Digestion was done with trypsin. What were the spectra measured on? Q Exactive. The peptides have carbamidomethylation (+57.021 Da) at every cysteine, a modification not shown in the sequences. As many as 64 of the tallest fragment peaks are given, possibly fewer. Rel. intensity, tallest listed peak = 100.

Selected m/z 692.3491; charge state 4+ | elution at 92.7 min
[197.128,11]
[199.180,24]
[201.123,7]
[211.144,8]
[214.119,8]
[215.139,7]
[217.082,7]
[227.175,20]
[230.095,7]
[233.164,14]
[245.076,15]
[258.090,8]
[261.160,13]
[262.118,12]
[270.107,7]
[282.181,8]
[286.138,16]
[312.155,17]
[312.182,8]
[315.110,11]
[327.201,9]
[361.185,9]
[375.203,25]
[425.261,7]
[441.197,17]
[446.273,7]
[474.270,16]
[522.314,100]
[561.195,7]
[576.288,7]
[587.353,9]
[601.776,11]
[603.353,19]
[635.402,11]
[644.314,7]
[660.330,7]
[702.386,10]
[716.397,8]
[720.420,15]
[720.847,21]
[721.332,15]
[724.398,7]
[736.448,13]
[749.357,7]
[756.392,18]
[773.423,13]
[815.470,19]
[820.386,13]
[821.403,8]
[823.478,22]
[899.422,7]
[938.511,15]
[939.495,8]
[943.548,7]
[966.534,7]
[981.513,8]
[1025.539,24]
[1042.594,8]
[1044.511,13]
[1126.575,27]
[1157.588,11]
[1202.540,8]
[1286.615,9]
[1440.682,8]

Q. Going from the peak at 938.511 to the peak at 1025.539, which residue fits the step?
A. A difference of 87.028 is observed; it matches serine (S), residue mass 87.032.

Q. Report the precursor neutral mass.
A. The m/z less the proton mass (1.00728), all multiplied by 4, is 2765.367 Da.

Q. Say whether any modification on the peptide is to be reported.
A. None.

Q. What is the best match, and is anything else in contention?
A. IFNVLGEPVDELGPCTSDSTLPIHR (firm)

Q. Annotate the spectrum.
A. 197.128 -> int PV | 211.144 -> int LP | 214.119 -> int NV | 215.139 -> int TL | 217.082 -> int DE-CO | 230.095 -> int PC-CO | 233.164 -> a2 | 245.076 -> int DE | 258.090 -> int PC | 261.160 -> b2 | 262.118 -> int FN | 312.155 -> int PVD | 312.182 -> y2 | 315.110 -> int GPC | 327.201 -> int NVL | 361.185 -> int FNV | 375.203 -> b3 | 425.261 -> y3 | 441.197 -> int EPVD | 446.273 -> a4 | 474.270 -> b4 | 522.314 -> y4 | 561.195 -> int PCTSD | 587.353 -> b5 | 635.402 -> y5 | 720.847 -> y13++ | 736.448 -> y6 | 756.392 -> b7-NH3 | 773.423 -> b7 | 823.478 -> y7 | 899.422 -> y16++ | 938.511 -> y8 | 1025.539 -> y9 | 1126.575 -> y10 | 1286.615 -> y11 | 1440.682 -> y13

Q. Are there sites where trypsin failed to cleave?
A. No missed cleavages.

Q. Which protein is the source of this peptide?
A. ATP synthase subunit beta (atpB, G9FI98), residues 94 to 118.

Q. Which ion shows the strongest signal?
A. What appears at m/z 522.314 is y4, namely the last 4 residues (PIHR), charge 1+.